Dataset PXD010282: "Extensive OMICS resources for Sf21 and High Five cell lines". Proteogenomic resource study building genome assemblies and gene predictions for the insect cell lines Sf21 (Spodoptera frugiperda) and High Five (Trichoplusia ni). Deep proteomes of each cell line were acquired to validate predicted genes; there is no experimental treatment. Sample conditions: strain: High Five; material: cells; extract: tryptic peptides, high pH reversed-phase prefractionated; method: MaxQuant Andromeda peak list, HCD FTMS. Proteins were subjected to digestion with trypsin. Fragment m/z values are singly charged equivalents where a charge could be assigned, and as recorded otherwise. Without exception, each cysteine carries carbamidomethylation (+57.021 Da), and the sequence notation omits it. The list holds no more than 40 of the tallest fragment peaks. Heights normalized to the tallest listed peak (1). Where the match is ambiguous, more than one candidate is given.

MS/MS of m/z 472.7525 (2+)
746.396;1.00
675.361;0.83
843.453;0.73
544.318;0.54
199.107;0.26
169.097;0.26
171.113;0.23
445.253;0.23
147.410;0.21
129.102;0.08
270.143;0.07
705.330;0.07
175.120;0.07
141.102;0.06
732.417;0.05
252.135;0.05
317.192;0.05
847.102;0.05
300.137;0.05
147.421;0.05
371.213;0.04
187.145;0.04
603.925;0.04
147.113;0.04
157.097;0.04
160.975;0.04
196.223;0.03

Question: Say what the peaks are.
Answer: 175.120 y1, 317.192 y3, 445.253 y4, 544.318 y5, 675.361 y6, 746.396 y7, 843.453 y8, 199.107 b2, 270.143 b3, 252.135 b3-H2O, 171.113 a2, 141.102 internal-PA-CO, 169.097 internal-PA, 300.137 internal-PAM

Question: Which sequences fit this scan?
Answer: TPAMVQAAR
How sure: 99%

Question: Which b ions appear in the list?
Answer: b2 and b3.

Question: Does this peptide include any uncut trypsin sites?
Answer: No site was missed.

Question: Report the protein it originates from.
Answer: Uncharacterized protein LOC118277789 isoform X1 (LOC118277789, A0A9R0DZV5, Spodoptera frugiperda), residues 656 to 664; the same sequence is also encoded elsewhere (other genes: 2).

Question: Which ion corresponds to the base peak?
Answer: The identity of the m/z 746.396 peak is y7: the last 7 residues (AMVQAAR), charge 1+.